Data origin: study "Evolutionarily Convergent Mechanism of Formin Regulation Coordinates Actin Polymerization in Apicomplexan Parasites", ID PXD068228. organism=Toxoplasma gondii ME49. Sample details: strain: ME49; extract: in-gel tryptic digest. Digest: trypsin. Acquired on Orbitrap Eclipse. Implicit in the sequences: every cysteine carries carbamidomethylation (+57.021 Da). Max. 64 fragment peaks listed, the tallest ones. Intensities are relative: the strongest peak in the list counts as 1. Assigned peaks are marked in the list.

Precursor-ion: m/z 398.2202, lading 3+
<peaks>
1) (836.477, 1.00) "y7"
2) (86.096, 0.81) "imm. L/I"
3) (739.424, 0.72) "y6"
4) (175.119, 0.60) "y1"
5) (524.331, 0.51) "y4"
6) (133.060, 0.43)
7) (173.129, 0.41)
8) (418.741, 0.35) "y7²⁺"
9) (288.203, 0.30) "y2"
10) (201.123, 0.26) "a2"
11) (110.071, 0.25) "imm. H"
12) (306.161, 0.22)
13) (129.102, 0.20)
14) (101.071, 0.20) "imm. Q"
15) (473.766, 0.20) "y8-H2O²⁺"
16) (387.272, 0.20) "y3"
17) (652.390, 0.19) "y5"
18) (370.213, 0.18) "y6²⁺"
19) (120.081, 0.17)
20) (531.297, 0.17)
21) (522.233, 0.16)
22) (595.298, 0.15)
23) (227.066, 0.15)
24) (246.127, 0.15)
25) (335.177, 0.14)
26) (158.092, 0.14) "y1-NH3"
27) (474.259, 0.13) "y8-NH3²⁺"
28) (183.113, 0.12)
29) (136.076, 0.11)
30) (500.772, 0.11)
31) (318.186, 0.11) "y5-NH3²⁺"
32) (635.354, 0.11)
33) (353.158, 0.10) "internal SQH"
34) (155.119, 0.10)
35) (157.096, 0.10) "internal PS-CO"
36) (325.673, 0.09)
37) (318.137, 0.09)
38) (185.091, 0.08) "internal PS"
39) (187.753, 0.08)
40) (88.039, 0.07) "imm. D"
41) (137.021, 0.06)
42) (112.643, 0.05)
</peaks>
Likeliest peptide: IDQPSQHVLR, 99%
Mods: none
Molecular formula: C51H85N17O16
Theoretical neutral mass: 1191.6360 Da
Mass error: +2.3 ppm
Matched intensity: 66%
Backbone bonds with an ion: 7 of 9
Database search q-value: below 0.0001
Protein match: ATPase, putative (TGME49_255350, S8F6L0)
Species: Toxoplasma gondii
Order taken from the database: I1-Q3